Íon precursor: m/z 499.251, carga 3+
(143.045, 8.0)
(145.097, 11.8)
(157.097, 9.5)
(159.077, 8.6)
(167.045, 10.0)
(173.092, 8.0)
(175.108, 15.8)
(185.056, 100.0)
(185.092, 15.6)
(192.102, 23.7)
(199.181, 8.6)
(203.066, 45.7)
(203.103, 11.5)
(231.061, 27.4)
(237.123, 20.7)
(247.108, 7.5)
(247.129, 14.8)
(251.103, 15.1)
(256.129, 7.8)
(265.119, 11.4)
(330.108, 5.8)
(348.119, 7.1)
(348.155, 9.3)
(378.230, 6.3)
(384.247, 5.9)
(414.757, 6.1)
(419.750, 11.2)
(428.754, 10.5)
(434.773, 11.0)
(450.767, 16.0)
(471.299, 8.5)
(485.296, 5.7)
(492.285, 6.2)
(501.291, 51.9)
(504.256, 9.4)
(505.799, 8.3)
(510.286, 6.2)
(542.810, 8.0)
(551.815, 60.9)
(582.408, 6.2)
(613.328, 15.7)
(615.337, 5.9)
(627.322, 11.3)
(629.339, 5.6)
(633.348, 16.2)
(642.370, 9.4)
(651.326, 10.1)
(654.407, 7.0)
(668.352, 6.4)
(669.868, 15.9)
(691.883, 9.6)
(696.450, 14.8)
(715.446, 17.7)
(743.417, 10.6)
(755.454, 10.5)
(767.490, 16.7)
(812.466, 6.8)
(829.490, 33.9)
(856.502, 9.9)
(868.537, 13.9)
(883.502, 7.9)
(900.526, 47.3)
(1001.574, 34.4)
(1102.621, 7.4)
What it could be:
* DDYTTANARKLID: high
Modified residues: none
Elemental formula: C63H102N18O24
Intensity explained: 51%
Bonds covered: 7 of 12
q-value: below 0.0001
Protein match: Protein XRP2 (Rp2, Q9EPK2)
Position in protein: 240-252
Organism: Mus musculus
Precursor neutral mass: 1494.731 Da
Stretches of unproven order: A8-L11, I12-D13
Assigned peaks:
247.129 → y2
715.446 → y6
829.490 → y7
900.526 → y8
450.767 → y8²⁺
1001.574 → y9
501.291 → y9²⁺
1102.621 → y10
551.815 → y10²⁺
633.348 → y11²⁺
231.061 → b2
812.466 → y7-NH3
883.502 → y8-NH3
492.285 → y9-H2O²⁺
542.810 → y10-H2O²⁺
203.066 → a2
145.097 → internal TA-CO
173.092 → internal TA
175.108 → internal TT-CO
185.092 → internal TT-H2O
203.103 → internal TT
237.123 → internal YT-CO
247.108 → internal YT-H2O
265.119 → internal YT

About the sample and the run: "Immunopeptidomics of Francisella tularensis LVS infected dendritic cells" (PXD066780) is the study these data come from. The peptides went into the measurement without being digested by a protease. Data were collected on Q Exactive.